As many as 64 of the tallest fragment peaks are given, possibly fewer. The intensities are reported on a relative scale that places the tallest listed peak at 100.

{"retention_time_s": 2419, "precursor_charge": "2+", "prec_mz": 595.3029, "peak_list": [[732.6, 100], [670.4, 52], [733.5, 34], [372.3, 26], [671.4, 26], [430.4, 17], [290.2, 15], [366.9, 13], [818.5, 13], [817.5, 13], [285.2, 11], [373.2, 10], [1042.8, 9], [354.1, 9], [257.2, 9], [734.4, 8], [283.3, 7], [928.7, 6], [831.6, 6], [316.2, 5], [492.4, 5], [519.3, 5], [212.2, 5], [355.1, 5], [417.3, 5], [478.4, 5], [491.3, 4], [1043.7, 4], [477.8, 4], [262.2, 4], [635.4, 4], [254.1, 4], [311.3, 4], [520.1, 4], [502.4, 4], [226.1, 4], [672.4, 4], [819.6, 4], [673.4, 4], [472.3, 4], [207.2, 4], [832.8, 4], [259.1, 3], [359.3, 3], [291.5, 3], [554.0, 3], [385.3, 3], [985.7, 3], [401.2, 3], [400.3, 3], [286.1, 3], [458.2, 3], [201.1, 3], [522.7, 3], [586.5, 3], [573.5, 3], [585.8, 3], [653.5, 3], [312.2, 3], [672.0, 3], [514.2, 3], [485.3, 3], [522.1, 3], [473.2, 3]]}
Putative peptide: FGGPVPYRPAE
Estimated probability: 99%
Formula: C56H80N14O15
Monoisotopic mass: 1188.5928 Da
Precursor mass error: -1.3 ppm
Observed mass: 1188.591 Da
Cleavage: one end was not made by the enzyme
Matched peaks: y6 732.6 | y6 13C 733.5 | a5 430.4 | y6++ 366.9 | y10 or b10 1042.8 | y8 928.7 | y7 831.6 | y3 316.2 | y5 635.4 | y4 472.3 | y7 13C 832.8 | b4 359.3 | y9 985.7

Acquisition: The sample is from Arabidopsis thaliana. Recorded for this sample: genotype: DCS4 overexpression (Flag tag); treatment: immunoprecipitation bait DCS4 (Flag tag). Protein cleavage by trypsin. The spectra come from Orbitrap Fusion, and fragmentation was by HCD. Low-resolution MS/MS; allow 0.5 m/z on fragment masses.